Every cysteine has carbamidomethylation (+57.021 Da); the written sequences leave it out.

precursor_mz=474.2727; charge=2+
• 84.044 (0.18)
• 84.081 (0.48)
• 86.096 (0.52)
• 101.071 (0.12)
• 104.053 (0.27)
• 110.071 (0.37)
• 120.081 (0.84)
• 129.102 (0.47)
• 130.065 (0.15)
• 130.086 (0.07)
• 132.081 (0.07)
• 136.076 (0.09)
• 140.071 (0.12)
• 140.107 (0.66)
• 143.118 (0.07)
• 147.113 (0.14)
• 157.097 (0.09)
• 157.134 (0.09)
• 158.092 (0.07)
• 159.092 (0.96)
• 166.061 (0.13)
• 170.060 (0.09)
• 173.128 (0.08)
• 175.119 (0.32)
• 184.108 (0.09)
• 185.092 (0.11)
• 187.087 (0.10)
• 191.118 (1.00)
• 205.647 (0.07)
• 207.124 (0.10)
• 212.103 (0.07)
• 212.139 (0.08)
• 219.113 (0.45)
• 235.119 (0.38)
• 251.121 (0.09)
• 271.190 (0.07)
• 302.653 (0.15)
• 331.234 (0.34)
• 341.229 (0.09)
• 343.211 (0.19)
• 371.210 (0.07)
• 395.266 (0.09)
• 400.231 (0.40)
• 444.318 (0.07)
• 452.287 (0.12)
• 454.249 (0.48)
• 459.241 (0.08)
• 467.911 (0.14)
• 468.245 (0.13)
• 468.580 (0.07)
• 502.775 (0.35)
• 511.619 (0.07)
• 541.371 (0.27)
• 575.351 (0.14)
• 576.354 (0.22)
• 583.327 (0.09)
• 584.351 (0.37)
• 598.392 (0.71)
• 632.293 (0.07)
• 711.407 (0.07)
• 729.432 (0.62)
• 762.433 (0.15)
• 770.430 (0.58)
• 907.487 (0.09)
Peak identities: immonium K-NH3 (84.08); immonium L/I (86.10); immonium M (104.05); immonium F (120.08); y1-H2O (129.10); y1-NH3 (130.09); y1 (147.11); a2 (191.12); b2 (219.11); y4++ (271.19); y2 (331.23); int PLK[+56.0262] (395.27); y3 (444.32); int GPLK[+56.0262] (452.29); y4 (541.37); y5 (598.39); y6 (729.43)
Candidate peptides:
1) AFMGPLK[+56.0262]K | 90%
Modified residues: propionylation on K7
Matched intensity: 43%

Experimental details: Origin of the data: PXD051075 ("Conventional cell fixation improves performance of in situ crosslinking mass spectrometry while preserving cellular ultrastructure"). Species in the dataset: Escherichia coli and Homo sapiens. Digested with trypsin. Fragmentation: HCD; instrument: Orbitrap Eclipse.